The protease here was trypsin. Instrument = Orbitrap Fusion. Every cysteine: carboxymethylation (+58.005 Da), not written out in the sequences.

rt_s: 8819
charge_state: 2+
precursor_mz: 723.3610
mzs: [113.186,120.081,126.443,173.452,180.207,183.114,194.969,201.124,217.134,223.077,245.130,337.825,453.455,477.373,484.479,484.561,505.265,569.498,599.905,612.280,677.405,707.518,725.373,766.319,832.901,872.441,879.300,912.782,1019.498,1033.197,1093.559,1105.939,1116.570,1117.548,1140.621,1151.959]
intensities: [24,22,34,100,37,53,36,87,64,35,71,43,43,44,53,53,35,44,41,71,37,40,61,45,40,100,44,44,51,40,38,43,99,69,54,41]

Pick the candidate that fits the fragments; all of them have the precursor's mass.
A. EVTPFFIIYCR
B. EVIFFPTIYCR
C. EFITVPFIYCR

Option A, EVTPFFIIYCR. Matched ions (b and y): 5 for A, 1 for B and 1 for C.

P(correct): 0.99
Matched peaks: 120.081 -> Imm-F, 201.124 -> a2, 612.280 -> y4, 725.373 -> y5, 872.441 -> y6, 1019.498 -> y7, 1116.570 -> y8